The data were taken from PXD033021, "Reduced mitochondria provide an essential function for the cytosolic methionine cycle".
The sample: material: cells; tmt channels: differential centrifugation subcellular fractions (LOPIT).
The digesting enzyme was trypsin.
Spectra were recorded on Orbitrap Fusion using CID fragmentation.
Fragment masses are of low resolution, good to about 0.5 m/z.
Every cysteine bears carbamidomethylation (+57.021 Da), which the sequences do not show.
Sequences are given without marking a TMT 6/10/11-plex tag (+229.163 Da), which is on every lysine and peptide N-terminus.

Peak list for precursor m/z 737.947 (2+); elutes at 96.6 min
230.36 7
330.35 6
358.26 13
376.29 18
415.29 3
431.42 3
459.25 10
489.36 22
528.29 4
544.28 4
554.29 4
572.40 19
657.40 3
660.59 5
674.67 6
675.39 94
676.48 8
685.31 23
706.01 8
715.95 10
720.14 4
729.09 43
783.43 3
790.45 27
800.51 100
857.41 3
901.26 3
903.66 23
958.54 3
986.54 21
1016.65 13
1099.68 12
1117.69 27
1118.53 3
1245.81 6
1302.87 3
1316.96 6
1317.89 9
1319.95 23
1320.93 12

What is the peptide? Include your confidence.
QTLLDGEIK (confidence 0.99)

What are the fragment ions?
330.35 is a1, 358.26 is b1, 376.29 is y1, 431.42 is a2, 459.25 is b2, 489.36 is y2, 544.28 is a3, 554.29 is b3-H2O, 572.40 is b3, 657.40 is y4-H2O, 675.39 is y4, 676.48 is y4 13C, 685.31 is b4, 729.09 is precursor-H2O²⁺, 783.43 is b5-NH3, 790.45 is y5, 800.51 is b5, 857.41 is b6, 903.66 is y6, 958.54 is a7, 986.54 is b7, 1016.65 is y7, 1099.68 is b8, 1117.69 is y8, 1118.53 is y8 13C

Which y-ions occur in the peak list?
y1, y2, y4, y5, y6, y7 and y8.

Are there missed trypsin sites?
Count: 0.

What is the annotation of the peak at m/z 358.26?
The ion b1 gives the peak at m/z 358.26; it corresponds to the first residue (Q), charge 1+.